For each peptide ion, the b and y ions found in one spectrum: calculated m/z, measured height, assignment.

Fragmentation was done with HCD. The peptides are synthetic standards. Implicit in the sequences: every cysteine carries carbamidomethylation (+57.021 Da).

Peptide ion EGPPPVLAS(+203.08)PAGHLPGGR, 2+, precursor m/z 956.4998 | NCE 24
mz[386.215] = 70 <y4>
mz[577.298] = 8 <b6>
mz[690.382] = 18 <b7>
mz[761.419] = 16 <b8>
mz[814.941] = 7 <y15^2>
mz[861.469] = 35 <y9>
mz[863.468] = 100 <y16^2>
mz[891.979] = 7 <y17^2>
mz[1222.617] = 23 <y11>
mz[1335.702] = 14 <y12>
mz[1526.785] = 18 <b14>

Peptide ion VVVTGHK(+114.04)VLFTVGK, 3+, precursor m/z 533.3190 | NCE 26
mz[199.144] = 17 <b2>
mz[204.134] = 2 <y2>
mz[298.213] = 2 <b3>
mz[303.203] = 1 <y3>
mz[404.250] = 2 <y4>
mz[551.319] = 2 <y5>
mz[571.838] = 2 <y9^2>
mz[600.348] = 7 <y10^2>
mz[650.872] = 21 <y11^2>
mz[664.403] = 3 <y6>
mz[700.406] = 100 <y12^2>
mz[749.941] = 15 <y13^2>
mz[763.471] = 2 <y7>
mz[1005.609] = 1 <y8>

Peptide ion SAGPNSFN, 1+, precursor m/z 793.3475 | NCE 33
mz[133.061] = 21 <y1>
mz[216.098] = 18 <b3>
mz[280.129] = 26 <y2>
mz[427.194] = 45 <b5>
mz[514.226] = 40 <b6>
mz[578.257] = 100 <y5>
mz[635.278] = 98 <y6>
mz[661.294] = 23 <b7>

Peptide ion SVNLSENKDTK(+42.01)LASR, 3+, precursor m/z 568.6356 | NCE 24
mz[187.108] = 14 <b2>
mz[262.151] = 1 <y2>
mz[301.151] = 13 <b3>
mz[333.188] = 5 <y3>
mz[359.216] = 2 <y6^2>
mz[414.235] = 5 <b4>
mz[446.272] = 8 <y4>
mz[537.799] = 6 <y9^2>
mz[602.320] = 9 <y10^2>
mz[616.378] = 2 <y5>
mz[645.836] = 65 <y11^2>
mz[702.378] = 24 <y12^2>
mz[717.425] = 1 <y6>
mz[759.400] = 100 <y13^2>
mz[832.452] = 2 <y7>

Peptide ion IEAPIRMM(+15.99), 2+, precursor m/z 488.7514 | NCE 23
mz[166.053] = 6 <y1>
mz[243.134] = 82 <b2>
mz[297.094] = 2 <y2>
mz[314.171] = 33 <b3>
mz[332.169] = 20 <y5^2>
mz[367.688] = 35 <y6^2>
mz[432.209] = 2 <y7^2>
mz[453.195] = 4 <y3>
mz[566.279] = 3 <y4>
mz[663.332] = 76 <y5>
mz[680.409] = 2 <b6>
mz[734.369] = 100 <y6>
mz[811.449] = 3 <b7>
mz[863.411] = 19 <y7>

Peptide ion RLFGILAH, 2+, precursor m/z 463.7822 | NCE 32
mz[156.077] = 100 <y1>
mz[227.114] = 22 <y2>
mz[340.198] = 3 <y3>
mz[474.282] = 7 <b4>
mz[587.366] = 24 <b5>
mz[700.450] = 29 <b6>
mz[771.488] = 38 <b7>

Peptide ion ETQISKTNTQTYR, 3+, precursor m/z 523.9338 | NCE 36
mz[175.119] = 35 <y1>
mz[231.098] = 12 <b2>
mz[338.182] = 18 <y2>
mz[439.230] = 66 <y3>
mz[506.265] = 42 <y8^2>
mz[549.781] = 97 <y9^2>
mz[567.289] = 42 <y4>
mz[606.323] = 47 <y10^2>
mz[668.336] = 42 <y5>
mz[670.352] = 8 <y11^2>
mz[720.876] = 7 <y12^2>
mz[782.379] = 53 <y6>
mz[883.427] = 100 <y7>
mz[1011.522] = 11 <y8>
mz[1098.554] = 24 <y9>

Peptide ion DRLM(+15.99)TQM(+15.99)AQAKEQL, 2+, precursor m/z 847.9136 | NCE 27
mz[260.160] = 13 <y2>
mz[272.135] = 5 <b2>
mz[385.219] = 4 <b3>
mz[389.203] = 10 <y3>
mz[454.702] = 4 <b7^2>
mz[490.220] = 4 <b8^2>
mz[517.298] = 32 <y4>
mz[532.255] = 8 <b4>
mz[554.250] = 8 <b9^2>
mz[588.335] = 22 <y5>
mz[589.768] = 11 <b10^2>
mz[633.302] = 5 <b5>
mz[653.816] = 7 <b11^2>
mz[716.394] = 8 <y6>
mz[718.337] = 100 <b12^2>
mz[761.361] = 13 <b6>
mz[782.366] = 86 <b13^2>
mz[787.431] = 5 <y7>
mz[790.400] = 23 <y13^2>
mz[908.396] = 9 <b7>
mz[934.466] = 5 <y8>
mz[979.434] = 14 <b8>
mz[1107.492] = 25 <b9>
mz[1163.573] = 3 <y10>
mz[1178.529] = 35 <b10>
mz[1306.624] = 8 <b11>